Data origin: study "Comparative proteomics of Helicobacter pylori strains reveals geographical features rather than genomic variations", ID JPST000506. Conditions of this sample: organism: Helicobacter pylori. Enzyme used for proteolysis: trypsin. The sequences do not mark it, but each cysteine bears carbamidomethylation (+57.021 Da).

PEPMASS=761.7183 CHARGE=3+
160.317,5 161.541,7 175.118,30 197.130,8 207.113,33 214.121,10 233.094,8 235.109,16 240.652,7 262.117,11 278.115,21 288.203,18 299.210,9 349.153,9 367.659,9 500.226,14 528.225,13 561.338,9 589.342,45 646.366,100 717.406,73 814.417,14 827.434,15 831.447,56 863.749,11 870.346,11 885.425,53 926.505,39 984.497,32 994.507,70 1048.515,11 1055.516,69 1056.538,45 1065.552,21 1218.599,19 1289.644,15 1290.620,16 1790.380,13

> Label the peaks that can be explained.
175.118 y1 +R, 288.203 y2 +L, 589.342 y5 +PGF, 646.366 y6 +G, 717.406 y7 +A, 831.447 y8 +N, 994.507 y9 +Y, 1065.552 y10 +A, 528.225 b4, 885.425 b7 +PLF, 984.497 b8 +V, 1055.516 b9 +A, 1218.599 b10 +Y, 1289.644 b11 +A, 814.417 y8-NH3, 1048.515 y10-NH3, 500.226 a4, 207.113 internal AY-CO, 235.109 internal AY, 262.117 internal FN, 278.115 internal YN, 349.153 internal AYN

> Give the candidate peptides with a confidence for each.
1. EFNHPLFVAYAYNAGPGFLR (secure)

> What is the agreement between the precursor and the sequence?
The expected m/z is 761.7164, making the error +2.5 ppm.

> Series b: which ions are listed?
b4, b7, b8, b9, b10 and b11.

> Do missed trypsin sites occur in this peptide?
The peptide contains none.

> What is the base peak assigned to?
m/z 646.366 represents y6, namely the last 6 residues (GPGFLR), charge 1+.